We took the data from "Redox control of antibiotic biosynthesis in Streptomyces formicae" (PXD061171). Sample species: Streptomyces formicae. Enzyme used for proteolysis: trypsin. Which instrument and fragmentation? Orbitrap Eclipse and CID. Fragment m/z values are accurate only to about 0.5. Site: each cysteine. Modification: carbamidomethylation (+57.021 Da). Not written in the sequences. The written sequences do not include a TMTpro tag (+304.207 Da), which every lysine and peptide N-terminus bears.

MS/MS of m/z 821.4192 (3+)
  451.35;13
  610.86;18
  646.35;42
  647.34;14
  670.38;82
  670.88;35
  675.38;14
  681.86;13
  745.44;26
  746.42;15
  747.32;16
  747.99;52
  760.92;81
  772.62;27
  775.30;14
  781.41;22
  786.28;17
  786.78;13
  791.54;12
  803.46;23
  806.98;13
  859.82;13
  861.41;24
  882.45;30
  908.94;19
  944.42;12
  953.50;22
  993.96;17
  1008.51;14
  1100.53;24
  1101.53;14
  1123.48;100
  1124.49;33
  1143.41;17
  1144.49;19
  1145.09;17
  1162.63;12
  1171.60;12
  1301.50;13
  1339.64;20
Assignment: ELQADFDPAAFAHVAVWDR
P(correct): 99%
Close rivals: none found
Mods: only the fixed ones | Chemical formula: C107[13C]7H165N27[15N]2O32 | Share of listed intensity explained: 57% | Backbone bonds with an ion: 13 of 18 | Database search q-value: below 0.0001 | From protein: Histidine N-alpha-methyltransferase (egtD, A0A291QLZ0) | Residues: 225-243 | Protein's organism: Streptomyces formicae | Neutral mass: 2461.236 Da | Stretches of unproven order: E1-Q3, A4-D5, P8-A9, W17-D18
Peak assignments:
| m/z | ion |
|---|---|
| 646.35 | y5 |
| 647.34 | y5 iso1 |
| 670.38 | y12 2+ |
| 675.38 | b3 |
| 681.86 | b10 2+ |
| 745.44 | y6 |
| 859.82 | b13 2+ |
| 861.41 | b5 |
| 882.45 | y7 |
| 908.94 | b14 2+ |
| 944.42 | b15 2+ |
| 953.50 | y8 |
| 993.96 | b16 2+ |
| 1008.51 | b6 |
| 1100.53 | y9 |
| 1101.53 | y9 iso1 |
| 1123.48 | b7 |
| 1124.49 | b7 iso1 |
| 1144.49 | b18 2+ |
| 1171.60 | y10 |
| 1339.64 | y12 |